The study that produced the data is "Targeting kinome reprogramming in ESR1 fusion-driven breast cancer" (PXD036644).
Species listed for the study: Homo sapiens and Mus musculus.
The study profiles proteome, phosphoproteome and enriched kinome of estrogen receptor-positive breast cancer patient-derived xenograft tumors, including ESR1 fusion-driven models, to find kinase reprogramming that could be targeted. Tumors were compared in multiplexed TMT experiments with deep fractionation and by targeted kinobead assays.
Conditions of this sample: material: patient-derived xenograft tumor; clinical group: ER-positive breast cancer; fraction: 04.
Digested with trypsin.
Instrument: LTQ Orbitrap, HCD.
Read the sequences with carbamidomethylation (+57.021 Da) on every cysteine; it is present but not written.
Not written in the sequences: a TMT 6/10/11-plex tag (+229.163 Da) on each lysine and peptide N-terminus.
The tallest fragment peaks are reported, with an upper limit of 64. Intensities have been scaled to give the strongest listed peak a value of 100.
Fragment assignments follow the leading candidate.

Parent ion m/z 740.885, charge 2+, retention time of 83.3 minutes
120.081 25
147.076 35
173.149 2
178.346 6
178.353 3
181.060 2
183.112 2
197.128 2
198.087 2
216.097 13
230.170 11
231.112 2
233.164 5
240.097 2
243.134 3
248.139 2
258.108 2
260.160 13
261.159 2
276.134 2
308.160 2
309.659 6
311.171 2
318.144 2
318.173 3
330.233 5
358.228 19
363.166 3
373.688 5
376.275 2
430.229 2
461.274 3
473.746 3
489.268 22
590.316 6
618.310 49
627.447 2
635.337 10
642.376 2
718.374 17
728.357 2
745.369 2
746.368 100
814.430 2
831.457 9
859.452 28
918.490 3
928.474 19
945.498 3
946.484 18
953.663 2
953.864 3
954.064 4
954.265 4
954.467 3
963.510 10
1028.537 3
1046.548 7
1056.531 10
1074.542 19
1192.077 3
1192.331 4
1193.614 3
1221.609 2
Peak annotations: F immonium 120.081 | y1+ 147.076 | int(SQ-H2O) 198.087 | int(SQ) 216.097 | intact tag 230.170 | int(FL-CO) 233.164 | int(EQ-H2O) 240.097 | y2-NH3+ 243.134 | int(QF-CO) 248.139 | int(EQ) 258.108 | y2+ 260.160 | int(FL) 261.159 | int(QF) 276.134 | a1+ 330.233 | b1+ 358.228 | int(SQF) 363.166 | a2+ 461.274 | b2+ 489.268 | a3+ 590.316 | b3+ 618.310 | y6-NH3+ 718.374 | b4-H2O+ 728.357 | b4+ 746.368 | a5+ 831.457 | b5+ 859.452 | a6+ 918.490 | b6-H2O+ 928.474 | b6+ 946.484 | a7+ 1046.548 | b7-H2O+ 1056.531 | b7+ 1074.542 | a8+ 1193.614 | b8+ 1221.609
Plausible peptides:
1. QMEQISQFLQ (almost certain)
Modified residues: only the fixed ones
Chemical formula: C62[13C]4H106N15[15N]O20S
Theoretical neutral mass: 1479.7595 Da
Share of listed intensity explained: 83%
Cleavages seen: 9 of 9
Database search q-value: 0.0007
Precursor neutral mass: 1479.755 Da
Specificity: one end was not made by the enzyme
Order not fixed by the main ion series: none